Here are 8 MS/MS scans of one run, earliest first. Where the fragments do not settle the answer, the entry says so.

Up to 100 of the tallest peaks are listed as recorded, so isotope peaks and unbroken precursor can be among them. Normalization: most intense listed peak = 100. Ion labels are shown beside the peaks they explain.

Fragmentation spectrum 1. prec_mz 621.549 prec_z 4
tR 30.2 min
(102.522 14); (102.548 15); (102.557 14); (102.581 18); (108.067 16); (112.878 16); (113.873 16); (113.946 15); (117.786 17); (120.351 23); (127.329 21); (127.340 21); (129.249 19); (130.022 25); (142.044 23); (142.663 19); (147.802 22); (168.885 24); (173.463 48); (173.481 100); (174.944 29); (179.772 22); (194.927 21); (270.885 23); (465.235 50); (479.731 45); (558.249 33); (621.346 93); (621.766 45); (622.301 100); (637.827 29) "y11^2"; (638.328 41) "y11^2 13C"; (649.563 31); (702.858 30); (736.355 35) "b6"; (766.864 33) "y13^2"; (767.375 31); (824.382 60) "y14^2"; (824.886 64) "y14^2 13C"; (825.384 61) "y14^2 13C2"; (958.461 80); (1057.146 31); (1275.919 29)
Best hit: TKYDVEVDEESPRPGQQTFEK selected as M+1
Confidence in the match: toss-up
Neutral mass: 2482.167 Da (M+1 peak)

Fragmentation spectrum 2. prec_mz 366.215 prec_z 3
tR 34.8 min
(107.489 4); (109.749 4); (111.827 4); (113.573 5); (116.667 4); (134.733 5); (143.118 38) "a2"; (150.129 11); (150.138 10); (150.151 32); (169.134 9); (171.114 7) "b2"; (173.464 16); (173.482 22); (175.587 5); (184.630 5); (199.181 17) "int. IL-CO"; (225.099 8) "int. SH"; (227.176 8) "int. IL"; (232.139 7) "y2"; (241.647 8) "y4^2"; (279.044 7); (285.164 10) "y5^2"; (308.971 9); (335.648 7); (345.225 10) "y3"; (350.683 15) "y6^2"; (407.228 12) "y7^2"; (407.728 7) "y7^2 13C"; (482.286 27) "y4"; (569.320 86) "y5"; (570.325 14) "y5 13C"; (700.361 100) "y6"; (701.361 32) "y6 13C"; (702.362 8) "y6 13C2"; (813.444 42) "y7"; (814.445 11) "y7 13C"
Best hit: AVILMSHLGR
Confidence in the match: near certain
Organism: Schizosaccharomyces japonicus | Neutral mass: 1095.623 Da | Order taken from the database: A1-V2, G9-R10

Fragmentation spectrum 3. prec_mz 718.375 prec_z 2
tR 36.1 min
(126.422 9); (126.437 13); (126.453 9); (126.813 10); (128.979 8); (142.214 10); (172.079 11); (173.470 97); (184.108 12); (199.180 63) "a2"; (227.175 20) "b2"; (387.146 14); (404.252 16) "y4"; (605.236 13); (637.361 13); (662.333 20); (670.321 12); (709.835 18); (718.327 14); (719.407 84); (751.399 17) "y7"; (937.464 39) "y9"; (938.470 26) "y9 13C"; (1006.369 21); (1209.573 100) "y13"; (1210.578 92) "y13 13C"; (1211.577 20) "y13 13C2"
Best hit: IIGGGTGEFEAGISK
Confidence in the match: very likely
Neutral mass: 1434.735 Da | Order taken from the database: G3-T6, G7-E8, F9-A11, G12-K15

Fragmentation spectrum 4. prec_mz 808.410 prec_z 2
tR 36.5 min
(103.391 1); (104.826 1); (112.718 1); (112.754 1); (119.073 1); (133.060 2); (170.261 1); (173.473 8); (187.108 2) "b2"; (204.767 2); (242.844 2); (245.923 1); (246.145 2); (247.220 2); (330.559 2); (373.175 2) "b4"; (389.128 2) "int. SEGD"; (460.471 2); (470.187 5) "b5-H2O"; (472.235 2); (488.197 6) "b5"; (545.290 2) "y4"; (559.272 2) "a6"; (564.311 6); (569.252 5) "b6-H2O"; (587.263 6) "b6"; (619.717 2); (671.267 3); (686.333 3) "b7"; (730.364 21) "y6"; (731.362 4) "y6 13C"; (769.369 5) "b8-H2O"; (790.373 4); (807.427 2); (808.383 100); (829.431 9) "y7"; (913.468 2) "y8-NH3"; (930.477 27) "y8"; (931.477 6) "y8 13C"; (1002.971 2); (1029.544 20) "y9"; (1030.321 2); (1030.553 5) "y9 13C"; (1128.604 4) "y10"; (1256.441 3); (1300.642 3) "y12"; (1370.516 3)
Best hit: VSEGDVVTVGQC[+57.0215]RPL
Confidence in the match: near certain
Organism: Schizosaccharomyces japonicus | Neutral mass: 1614.805 Da | Order taken from the database: V1-S2, G10-Q11, C12-L15

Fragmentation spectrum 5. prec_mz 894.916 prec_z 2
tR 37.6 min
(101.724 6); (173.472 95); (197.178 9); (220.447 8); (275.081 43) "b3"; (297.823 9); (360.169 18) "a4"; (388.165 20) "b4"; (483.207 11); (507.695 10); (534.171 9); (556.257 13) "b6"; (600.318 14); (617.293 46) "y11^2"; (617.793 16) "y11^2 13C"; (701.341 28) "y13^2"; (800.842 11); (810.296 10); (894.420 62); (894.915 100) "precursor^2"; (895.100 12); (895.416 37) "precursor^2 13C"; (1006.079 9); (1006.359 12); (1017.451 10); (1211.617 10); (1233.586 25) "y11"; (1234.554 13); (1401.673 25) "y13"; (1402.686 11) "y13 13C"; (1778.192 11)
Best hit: C[+57.0215]GGLPAPEDSNNPLGYK
Confidence in the match: toss-up
Neutral mass: 1787.817 Da

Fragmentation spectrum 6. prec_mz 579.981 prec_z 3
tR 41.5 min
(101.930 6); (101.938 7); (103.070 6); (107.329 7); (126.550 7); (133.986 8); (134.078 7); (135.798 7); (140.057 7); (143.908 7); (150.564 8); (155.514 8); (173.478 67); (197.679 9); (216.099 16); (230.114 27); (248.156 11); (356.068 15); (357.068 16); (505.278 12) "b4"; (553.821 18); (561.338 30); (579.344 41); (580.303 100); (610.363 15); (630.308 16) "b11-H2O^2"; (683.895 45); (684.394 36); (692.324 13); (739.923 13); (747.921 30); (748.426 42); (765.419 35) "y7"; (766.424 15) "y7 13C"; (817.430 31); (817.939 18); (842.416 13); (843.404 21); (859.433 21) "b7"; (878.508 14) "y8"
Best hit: KQFTPQEISAM[+15.9949]VLTK selected as M+1
Confidence in the match: very likely
Neutral mass: 1736.921 Da (M+1 peak) | Order taken from the database: K1-T4, P5-E7, S9-K15

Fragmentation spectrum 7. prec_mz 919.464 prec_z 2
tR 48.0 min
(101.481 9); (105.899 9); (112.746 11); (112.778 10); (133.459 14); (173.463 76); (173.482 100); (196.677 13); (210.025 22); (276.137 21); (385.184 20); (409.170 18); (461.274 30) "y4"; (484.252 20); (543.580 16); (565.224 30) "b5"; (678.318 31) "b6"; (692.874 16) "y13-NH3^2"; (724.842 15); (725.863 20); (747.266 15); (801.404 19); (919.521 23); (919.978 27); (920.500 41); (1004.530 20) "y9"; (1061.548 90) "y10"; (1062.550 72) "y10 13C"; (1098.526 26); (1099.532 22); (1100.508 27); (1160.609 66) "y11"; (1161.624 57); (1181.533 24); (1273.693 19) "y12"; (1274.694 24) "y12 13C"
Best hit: SSDFQIVGDDLTVTNVK
Confidence in the match: very likely
Neutral mass: 1836.913 Da | Order taken from the database: S1-Q5, D9-V13, T14-K17

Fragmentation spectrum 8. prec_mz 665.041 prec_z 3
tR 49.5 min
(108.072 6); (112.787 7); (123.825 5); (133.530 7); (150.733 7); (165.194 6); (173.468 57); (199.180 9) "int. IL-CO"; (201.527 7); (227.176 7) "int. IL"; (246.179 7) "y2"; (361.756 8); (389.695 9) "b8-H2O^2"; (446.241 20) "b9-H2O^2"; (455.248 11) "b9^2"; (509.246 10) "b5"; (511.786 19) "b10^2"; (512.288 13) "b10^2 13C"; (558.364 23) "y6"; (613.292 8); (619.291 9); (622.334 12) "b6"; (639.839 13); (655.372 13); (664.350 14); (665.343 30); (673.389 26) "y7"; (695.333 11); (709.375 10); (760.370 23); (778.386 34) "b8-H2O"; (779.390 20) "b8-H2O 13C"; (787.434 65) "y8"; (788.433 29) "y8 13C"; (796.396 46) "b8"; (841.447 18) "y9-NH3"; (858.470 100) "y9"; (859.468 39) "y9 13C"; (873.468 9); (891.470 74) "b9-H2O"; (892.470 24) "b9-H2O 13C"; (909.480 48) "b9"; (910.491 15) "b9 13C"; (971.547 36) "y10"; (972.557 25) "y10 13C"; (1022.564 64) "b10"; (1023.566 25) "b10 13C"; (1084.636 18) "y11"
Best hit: NGHTVISSILIANN[+0.9840]GIAAVK
Confidence in the match: near certain
Organism: Schizosaccharomyces japonicus | Neutral mass: 1992.101 Da | Order taken from the database: N1-V5, G15-A18, V19-K20

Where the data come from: The sample comes from Schizosaccharomyces japonicus. The study asks which proteins stably or transiently associate with the nuclear poly(A)-binding protein Pab2 in fission yeast Schizosaccharomyces japonicus, as part of work on Pab2's role in centromeric heterochromatin. Biotinylated proteins from a strain expressing Pab2-TurboID were compared with those from the untagged parental strain. Conditions of this sample: material: vegetative cells; genotype: parental strain (untagged); treatment: no bait (parental control); extract: streptavidin enrichment of biotinylated proteins. Digest: trypsin. Spectra from Orbitrap Fusion, fragmentation method HCD.